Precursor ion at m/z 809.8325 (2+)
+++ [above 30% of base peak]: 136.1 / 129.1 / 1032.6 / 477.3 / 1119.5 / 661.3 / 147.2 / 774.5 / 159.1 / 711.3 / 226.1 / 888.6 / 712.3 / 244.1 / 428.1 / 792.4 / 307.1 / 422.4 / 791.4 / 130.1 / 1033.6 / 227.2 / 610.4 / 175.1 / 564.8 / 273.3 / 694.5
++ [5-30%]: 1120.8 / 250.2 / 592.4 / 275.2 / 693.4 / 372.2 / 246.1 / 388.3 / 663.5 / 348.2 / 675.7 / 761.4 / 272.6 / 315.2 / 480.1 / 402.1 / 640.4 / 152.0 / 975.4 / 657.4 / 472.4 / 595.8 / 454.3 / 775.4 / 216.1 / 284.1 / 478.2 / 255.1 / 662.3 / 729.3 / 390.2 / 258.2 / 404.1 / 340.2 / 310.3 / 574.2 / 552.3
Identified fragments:
147.2 y1 +K
246.1 y2 +V
390.2 y4 +GS
477.3 y5 +S
592.4 y6 +D
159.1 b2 +TG
273.3 b3 +N
402.1 b4 +E
129.1 y1-H2O
315.2 y3-H2O
372.2 y4-H2O
661.3 y7-H3PO4
774.5 y8-H3PO4
975.4 y10-H3PO4
1032.6 y11-H3PO4
1119.5 y12-H3PO4
255.1 b3-H2O
472.4 b5-NH3
729.3 b8-H2O
478.2 y5 isotope
662.3 y7-H3PO4 isotope
775.4 y8-H3PO4 isotope
1033.6 y11-H3PO4 isotope
Peptide: TGNESGSNLS(+79.97)DSGSVK [leaning, 80%] / TGNESGS(+79.97)NLSDSGSVK [doubtful, 15%]

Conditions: This one is from Mus musculus. Instrument: Orbitrap Fusion Lumos. Fragment masses are of low resolution, good to about 0.5 m/z.